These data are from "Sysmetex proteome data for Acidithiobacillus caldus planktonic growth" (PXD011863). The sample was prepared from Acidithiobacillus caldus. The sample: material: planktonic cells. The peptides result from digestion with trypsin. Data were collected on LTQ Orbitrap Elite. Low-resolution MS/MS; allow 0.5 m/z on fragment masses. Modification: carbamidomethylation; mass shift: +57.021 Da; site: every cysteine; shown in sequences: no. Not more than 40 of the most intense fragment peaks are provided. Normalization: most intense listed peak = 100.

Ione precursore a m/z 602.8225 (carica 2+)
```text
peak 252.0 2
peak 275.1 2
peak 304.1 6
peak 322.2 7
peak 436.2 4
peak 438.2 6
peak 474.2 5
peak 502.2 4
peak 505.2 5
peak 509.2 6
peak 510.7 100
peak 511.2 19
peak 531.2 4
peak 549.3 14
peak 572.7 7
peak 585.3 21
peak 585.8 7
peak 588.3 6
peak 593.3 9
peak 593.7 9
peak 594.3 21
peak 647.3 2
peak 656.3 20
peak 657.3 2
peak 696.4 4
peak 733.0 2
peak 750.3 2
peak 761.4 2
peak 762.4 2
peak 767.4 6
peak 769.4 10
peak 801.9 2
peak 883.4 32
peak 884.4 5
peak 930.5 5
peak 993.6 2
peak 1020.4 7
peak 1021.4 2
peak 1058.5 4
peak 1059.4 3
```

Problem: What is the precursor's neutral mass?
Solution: 1203.630 Da, obtained as 2 × (m/z − 1.00728).

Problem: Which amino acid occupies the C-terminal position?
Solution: It is lysine (K).

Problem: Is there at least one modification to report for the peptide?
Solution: None.

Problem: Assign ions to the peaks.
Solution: 275.1 -> y2+ | 304.1 -> b3-H2O+ | 322.2 -> b3+ | 436.2 -> b4+ | 438.2 -> y3+ | 509.2 -> y4+ | 510.7 -> y8++ | 531.2 -> b5-H2O+ | 549.3 -> b5+ | 593.7 -> precursor-H2O++ | 656.3 -> y5+ | 657.3 -> y5+ M+1 | 696.4 -> b6+ | 750.3 -> b7-NH3+ | 767.4 -> b7+ | 769.4 -> y6+ | 883.4 -> y7+ | 884.4 -> y7+ M+1 | 930.5 -> b8+ | 1020.4 -> y8+ | 1021.4 -> y8+ M+1 | 1058.5 -> b9+ | 1059.4 -> b9+ M+1

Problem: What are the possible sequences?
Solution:
* AIHNIFAYQK (90%)

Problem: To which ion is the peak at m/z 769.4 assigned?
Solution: The ion y6+ gives the peak at m/z 769.4; it corresponds to the last 6 residues (IFAYQK), charge 1+.